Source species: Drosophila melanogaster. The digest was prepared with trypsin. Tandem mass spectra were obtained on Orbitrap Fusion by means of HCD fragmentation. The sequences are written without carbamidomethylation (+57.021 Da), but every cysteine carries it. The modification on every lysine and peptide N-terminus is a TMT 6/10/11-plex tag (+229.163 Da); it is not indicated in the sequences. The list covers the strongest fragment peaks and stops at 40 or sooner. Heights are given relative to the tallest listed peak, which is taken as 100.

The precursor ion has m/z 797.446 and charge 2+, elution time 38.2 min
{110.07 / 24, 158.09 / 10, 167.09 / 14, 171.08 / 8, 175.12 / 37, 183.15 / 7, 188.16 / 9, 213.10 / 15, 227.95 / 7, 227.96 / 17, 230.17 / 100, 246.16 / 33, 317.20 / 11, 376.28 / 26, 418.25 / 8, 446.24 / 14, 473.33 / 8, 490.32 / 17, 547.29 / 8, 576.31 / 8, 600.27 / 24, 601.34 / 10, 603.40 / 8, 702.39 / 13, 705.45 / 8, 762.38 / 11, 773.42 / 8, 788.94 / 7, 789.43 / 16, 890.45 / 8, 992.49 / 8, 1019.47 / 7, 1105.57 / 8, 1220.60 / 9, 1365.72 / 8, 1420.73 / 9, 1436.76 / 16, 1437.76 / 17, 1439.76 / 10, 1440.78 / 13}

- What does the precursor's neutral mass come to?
  The value is 1592.877 Da, the product of (m/z − 1.00728) and 2.

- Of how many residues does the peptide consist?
  Residues: 10.

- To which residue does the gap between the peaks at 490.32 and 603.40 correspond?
  The distance between the peaks is 113.08, which fits the residue mass of leucine or isoleucine (L/I), 113.08.

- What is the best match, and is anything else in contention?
  * SETTNQTLNK, probability 99%

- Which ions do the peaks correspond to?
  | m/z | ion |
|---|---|
| 230.17 | intact tag |
| 317.20 | b(1) |
| 376.28 | y(1) |
| 418.25 | a(2) |
| 446.24 | b(2) |
| 490.32 | y(2) |
| 547.29 | b(3) |
| 603.40 | y(3) |
| 762.38 | b(5) |
| 788.94 | p-NH3++ |
| 890.45 | b(6) |

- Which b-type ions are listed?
  b1, b2, b3, b5 and b6.

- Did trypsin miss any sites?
  There are none.

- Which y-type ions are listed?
  y1, y2 and y3.

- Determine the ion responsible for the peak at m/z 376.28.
  You are looking at y(1) at m/z 376.28, which corresponds to the last residue (K), charge 1+.